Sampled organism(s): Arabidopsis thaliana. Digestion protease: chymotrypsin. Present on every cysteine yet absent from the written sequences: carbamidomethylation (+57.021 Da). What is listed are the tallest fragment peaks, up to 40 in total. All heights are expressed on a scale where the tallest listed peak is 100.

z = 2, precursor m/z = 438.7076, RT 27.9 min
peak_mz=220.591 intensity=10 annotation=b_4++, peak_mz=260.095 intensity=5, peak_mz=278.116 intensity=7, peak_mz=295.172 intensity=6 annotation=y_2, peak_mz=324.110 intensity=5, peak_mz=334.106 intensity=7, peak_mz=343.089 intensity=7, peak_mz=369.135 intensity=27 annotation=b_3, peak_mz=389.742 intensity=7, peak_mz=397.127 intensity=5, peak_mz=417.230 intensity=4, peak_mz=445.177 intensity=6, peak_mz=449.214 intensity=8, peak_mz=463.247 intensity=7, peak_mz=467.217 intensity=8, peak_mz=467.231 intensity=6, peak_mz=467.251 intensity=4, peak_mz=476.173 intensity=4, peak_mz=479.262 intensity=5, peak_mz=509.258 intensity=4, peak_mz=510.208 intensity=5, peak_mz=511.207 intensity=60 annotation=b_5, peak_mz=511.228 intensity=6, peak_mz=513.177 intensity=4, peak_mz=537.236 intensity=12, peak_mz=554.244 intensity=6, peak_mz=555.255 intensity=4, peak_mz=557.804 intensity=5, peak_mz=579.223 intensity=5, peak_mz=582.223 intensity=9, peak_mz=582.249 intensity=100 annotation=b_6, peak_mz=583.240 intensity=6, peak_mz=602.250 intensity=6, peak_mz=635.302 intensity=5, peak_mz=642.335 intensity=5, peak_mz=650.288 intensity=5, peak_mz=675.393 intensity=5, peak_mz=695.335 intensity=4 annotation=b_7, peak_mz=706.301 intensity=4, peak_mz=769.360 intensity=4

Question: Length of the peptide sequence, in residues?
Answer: Residue count: 8.

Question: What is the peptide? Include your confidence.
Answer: ACHAAALY (0.99)

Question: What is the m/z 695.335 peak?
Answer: What appears at m/z 695.335 is b_7, namely the first 7 residues (ACHAAAL), charge 1+.

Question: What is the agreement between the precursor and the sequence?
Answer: From the calculated m/z, 438.7053, an error of +5.3 ppm follows.

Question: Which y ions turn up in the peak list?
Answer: y2.

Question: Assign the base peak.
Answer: The peak at m/z 582.249 comes from b_6, that is, the first 6 residues (ACHAAA), charge 1+.